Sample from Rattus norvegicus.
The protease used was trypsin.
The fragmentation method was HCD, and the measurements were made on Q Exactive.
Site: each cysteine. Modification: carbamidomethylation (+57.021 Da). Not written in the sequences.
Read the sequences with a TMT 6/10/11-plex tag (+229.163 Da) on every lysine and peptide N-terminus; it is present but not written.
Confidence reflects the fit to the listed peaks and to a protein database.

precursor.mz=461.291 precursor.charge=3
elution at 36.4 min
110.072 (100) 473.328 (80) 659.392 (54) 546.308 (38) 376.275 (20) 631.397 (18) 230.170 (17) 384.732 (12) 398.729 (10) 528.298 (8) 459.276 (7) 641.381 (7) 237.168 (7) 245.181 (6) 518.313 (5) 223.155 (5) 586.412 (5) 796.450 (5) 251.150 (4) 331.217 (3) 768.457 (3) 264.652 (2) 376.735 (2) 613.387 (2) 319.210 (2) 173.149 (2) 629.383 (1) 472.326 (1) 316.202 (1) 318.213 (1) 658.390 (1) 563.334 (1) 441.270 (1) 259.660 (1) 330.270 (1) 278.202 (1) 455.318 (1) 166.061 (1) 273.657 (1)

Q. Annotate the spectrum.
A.
y(1)+	376.28
y(2)+	473.33
y(2)++	237.17
y(3)+	586.41
b(1)+	331.22
b(2)+	459.28
b(3)+	546.31
b(4)+	659.39
b(5)+	796.45
b(5)++	398.73
y(2)-H2O+	455.32
b(2)-H2O+	441.27
b(3)-H2O+	528.30
b(4)-H2O+	641.38
a(3)+	518.31
a(4)+	631.40
a(5)+	768.46
int LH-CO	223.16
int LH	251.15
immonium H	110.07
intact tag	230.17

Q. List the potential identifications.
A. {"TQSLHLPK": "confident"}